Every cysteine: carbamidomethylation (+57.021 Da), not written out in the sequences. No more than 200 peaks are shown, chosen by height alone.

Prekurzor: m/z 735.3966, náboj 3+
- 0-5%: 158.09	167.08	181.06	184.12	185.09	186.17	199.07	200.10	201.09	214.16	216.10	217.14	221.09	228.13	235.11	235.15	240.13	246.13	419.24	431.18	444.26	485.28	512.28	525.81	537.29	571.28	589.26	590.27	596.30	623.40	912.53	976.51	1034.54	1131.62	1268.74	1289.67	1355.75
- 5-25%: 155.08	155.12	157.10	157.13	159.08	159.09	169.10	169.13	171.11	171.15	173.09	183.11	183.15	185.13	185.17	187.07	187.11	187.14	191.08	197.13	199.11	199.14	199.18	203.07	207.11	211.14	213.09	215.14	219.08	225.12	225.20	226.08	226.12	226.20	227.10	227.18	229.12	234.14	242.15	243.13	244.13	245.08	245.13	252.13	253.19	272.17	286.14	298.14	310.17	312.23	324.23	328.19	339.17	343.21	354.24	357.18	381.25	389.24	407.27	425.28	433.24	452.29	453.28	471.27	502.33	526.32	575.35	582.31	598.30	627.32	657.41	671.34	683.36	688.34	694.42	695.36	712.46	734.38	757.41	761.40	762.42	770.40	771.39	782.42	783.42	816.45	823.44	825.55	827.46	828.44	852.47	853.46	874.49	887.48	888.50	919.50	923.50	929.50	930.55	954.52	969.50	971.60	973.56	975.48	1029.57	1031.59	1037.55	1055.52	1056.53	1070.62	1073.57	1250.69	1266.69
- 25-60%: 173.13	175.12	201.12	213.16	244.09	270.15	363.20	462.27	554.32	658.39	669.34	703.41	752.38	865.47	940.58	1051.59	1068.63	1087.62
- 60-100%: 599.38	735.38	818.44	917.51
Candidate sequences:
  (+26.02)-ILTAEESLAYGLVDQIVSTR [85%]
Mods: an acetaldehyde adduct on the N-terminus
Monoisotopic mass: 2203.1736 Da
Precursor error: -2.6 ppm
Bond coverage: 15 of 19
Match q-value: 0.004
From protein: ATP-dependent Clp protease proteolytic subunit (clpP2, A0ABY3Z684)
Species: Streptomyces rimosus
Observed mass: 2203.168 Da
Peak assignments: y1 175.12 | y3 363.20 | y4 462.27 | y5 575.35 | y6 703.41 | y7 818.44 | y8 917.51 | y10 1087.62 | y11 1250.69 | y18^2 976.51 | b2 253.19 | b3 354.24 | b4 425.28 | b5 554.32 | b6 683.36 | b7 770.40 | b9 954.52 | y1-NH3 158.09 | y4-H2O 444.26 | y6-H2O^2 343.21 | b4-H2O 407.27 | b7-H2O 752.38 | b8-H2O 865.47 | a2 225.20 | internal LVD 328.19 | internal DQI 357.18 | internal TAEE 431.18 | a2+i 226.20

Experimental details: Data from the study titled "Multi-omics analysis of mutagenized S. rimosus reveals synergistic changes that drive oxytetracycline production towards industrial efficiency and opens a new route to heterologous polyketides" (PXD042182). Species sampled: Streptomyces rimosus subsp. rimosus. The sample: material: cells. Digestion protease: trypsin. Source instrument: Q Exactive HF. The software merged each recognised isotope cluster into one peak at charge 1.